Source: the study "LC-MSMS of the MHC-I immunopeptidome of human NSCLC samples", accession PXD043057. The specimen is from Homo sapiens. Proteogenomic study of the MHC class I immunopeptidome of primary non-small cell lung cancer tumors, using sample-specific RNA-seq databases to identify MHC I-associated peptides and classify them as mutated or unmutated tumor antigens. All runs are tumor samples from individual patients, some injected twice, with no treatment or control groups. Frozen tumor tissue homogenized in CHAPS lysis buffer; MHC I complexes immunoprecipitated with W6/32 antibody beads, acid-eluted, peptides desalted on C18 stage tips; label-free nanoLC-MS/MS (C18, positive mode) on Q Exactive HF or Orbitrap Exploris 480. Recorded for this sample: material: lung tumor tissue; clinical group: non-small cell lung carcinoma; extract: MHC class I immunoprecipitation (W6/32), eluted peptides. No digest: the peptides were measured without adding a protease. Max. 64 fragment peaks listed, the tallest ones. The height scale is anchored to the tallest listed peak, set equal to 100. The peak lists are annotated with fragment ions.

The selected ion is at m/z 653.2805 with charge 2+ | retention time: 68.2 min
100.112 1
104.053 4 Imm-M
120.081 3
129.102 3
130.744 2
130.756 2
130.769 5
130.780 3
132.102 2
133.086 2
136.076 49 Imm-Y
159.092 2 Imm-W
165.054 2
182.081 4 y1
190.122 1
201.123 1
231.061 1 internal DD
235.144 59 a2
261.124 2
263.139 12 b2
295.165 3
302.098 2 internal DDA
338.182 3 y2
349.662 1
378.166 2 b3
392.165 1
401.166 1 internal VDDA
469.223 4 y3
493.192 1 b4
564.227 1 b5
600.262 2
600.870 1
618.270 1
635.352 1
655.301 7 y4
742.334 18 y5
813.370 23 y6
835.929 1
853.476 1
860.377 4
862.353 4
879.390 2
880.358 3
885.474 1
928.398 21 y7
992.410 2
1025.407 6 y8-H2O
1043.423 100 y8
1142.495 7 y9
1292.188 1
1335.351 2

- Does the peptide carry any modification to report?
  No modification to report.

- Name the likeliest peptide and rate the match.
  YVDDASWMRY
How sure: very high

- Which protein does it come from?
  General transcription factor 3C polypeptide 1 (GTF3C1, Q12789), residues 879 to 888.

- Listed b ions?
  b2, b3, b4 and b5.

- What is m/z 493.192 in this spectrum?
  The peak at m/z 493.192 comes from b4, that is, the first 4 residues (YVDD), charge 1+.

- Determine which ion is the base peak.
  The peak at m/z 1043.423 is y8: the last 8 residues (DDASWMRY), charge 1+.